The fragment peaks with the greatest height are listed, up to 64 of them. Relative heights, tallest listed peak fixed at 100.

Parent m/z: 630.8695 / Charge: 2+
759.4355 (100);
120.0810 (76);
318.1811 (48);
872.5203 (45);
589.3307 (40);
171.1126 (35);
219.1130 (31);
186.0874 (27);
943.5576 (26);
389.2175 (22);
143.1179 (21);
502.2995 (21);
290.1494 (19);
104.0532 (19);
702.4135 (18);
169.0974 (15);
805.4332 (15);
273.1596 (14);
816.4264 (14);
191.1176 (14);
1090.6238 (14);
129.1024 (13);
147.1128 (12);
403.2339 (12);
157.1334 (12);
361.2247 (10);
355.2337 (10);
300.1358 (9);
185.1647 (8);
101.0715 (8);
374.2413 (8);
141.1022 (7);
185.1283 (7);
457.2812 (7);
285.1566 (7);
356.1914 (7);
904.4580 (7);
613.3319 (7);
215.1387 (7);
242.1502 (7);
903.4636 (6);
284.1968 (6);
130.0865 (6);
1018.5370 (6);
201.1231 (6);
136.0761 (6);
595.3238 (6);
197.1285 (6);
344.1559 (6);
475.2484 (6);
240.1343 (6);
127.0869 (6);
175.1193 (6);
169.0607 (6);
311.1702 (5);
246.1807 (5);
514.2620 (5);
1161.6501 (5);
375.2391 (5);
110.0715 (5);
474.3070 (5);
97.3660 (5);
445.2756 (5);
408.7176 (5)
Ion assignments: y1+ 147.1128, y2+ 246.1807, y3+ 374.2413, y4+ 445.2756, y6+ 589.3307, y7+ 702.4135, y9+ 872.5203, y10+ 943.5576, y11+ 1090.6238, y12+ 1161.6501, b2+ 171.1126, b3+ 318.1811, b4+ 389.2175, b5+ 502.2995, b8+ 759.4355, y1-H2O+ 129.1024, y1-NH3+ 130.0865, a2+ 143.1179, a4+ 361.2247, a5+ 474.3070, int AL-CO 157.1334, int AL 185.1283, int AF-CO 191.1176, int LS 201.1231, int AF 219.1130, int ALG 242.1502, int LGL 284.1968, int AFA 290.1494, int SGAQ 344.1559, int ALGL 355.2337, int AFAL 403.2339, Q immonium 101.0715, F immonium 120.0810
Candidate sequences:
1) VAFALGLSGAQVK (confidence 99%)
PTMs: none
Calculated monoisotopic mass: 1259.7238 Da
Precursor mass error: +0.5 ppm
Share of listed intensity explained: 72%
Order taken from the database: none
Likely interfering peptide: ANVAAPAMMQSPMLDAAAK [z=3] - b2+ 186.0874, b3+ 285.1566, b4+ 356.1914, y5+ 475.2484, y8+ 816.4264, y9+ 903.4636

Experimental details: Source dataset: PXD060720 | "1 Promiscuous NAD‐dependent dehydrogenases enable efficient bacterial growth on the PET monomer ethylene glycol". Species sampled: Paracoccus denitrificans SD1. Experimental condition: material: cells. Proteolysis: trypsin. Mass spectrometer Orbitrap Exploris 480, fragmentation HCD.